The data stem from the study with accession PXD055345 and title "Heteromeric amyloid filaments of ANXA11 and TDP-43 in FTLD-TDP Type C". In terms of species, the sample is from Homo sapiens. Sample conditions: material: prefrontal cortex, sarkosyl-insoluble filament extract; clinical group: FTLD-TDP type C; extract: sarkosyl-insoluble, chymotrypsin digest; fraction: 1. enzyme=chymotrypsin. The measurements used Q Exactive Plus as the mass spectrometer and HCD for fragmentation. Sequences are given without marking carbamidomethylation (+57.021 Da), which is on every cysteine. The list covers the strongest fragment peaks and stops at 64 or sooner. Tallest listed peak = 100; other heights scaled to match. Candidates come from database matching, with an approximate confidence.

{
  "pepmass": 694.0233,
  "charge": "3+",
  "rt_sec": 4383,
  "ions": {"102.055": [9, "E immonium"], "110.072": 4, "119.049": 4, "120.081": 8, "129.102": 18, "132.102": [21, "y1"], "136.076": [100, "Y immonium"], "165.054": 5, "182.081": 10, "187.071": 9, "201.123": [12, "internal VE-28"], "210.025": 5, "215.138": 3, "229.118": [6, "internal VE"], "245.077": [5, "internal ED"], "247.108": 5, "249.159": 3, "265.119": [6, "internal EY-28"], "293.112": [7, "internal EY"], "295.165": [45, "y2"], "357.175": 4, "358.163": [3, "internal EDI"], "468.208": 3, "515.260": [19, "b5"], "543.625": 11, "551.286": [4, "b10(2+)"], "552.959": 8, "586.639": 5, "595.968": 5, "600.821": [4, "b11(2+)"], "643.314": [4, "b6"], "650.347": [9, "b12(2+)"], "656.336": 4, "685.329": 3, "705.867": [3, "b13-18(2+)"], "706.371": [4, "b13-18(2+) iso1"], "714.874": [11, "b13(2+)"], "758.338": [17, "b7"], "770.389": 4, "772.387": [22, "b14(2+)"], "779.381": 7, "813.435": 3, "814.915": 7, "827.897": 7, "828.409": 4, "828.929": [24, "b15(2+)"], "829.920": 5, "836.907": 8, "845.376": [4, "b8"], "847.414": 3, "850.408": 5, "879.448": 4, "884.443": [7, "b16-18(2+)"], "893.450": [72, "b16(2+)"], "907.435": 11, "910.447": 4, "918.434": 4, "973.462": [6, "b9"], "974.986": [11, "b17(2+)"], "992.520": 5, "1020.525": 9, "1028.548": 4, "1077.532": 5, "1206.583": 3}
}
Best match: SAREAQDSKKVVEDIEYL (near certain, 99%)
PTMs: none | Molecular formula: C89H146N24O33 | Theoretical neutral mass: 2079.0484 Da | Bond coverage: 13 of 17 | Organism: Homo sapiens | Measured neutral mass: 2079.048 Da | Order not fixed by the main ion series: S1-A5